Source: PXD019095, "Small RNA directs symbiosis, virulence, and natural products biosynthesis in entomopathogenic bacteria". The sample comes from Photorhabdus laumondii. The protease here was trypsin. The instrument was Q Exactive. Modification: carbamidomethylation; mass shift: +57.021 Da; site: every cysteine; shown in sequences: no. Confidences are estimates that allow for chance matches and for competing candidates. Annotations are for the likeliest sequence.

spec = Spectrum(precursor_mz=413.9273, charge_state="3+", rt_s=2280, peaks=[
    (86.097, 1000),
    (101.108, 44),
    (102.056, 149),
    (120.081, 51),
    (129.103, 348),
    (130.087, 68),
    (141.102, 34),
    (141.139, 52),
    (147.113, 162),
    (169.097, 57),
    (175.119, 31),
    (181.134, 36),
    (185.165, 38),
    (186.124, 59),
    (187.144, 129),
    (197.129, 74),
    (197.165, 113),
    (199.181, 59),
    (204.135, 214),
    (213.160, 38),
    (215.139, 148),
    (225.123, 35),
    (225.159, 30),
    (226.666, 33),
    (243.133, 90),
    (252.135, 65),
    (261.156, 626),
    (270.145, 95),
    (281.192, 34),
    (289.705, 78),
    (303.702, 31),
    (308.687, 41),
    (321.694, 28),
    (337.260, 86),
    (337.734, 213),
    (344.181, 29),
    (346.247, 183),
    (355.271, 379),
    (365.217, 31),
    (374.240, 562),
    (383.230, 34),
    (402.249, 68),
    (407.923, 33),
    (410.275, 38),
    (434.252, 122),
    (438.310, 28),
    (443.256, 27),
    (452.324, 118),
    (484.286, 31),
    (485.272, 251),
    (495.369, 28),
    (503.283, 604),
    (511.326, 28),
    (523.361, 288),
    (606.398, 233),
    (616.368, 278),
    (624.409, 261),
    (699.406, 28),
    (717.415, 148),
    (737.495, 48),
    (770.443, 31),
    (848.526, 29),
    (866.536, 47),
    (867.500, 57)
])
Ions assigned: [(147.113, "y1 +K"), (204.135, "y2 +G"), (261.156, "y3 +G"), (374.240, "y4 +L"), (503.283, "y5 +E"), (616.368, "y6 +L"), (308.687, "y6^2+"), (717.415, "y7 +T"), (443.256, "y9^2+ +PA"), (355.271, "b3 +KLI"), (452.324, "b4 +P"), (226.666, "b4^2+"), (523.361, "b5 +A"), (624.409, "b6 +T"), (737.495, "b7 +L"), (866.536, "b8 +E"), (129.103, "y1-H2O"), (130.087, "y1-NH3"), (186.124, "y2-H2O"), (485.272, "y5-H2O"), (699.406, "y7-H2O"), (770.443, "y8-H2O"), (867.500, "y9-H2O"), (434.252, "y9-H2O^2+"), (225.159, "b2-NH3"), (337.260, "b3-H2O"), (606.398, "b6-H2O"), (303.702, "b6-H2O^2+"), (848.526, "b8-H2O"), (101.108, "a1"), (495.369, "a5"), (407.923, "p-H2O^3+"), (141.102, "PA-CO internal"), (169.097, "PA internal"), (187.144, "TL-CO internal"), (197.129, "TL-H2O internal"), (215.139, "TL internal"), (225.123, "LE-H2O internal"), (243.133, "LE internal"), (252.135, "PAT-H2O internal"), (270.145, "PAT internal"), (344.181, "TLE internal"), (383.230, "IPAT internal"), (86.097, "immonium L/I"), (102.056, "immonium E")]
Candidate: KLIPATLELGGK [very strong]
Modifications: none | Calculated mass: 1238.7598 Da | Bond coverage: 9 of 11 | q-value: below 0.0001 | Measured neutral mass: 1238.760 Da | Residues the ladder does not order: K1-I3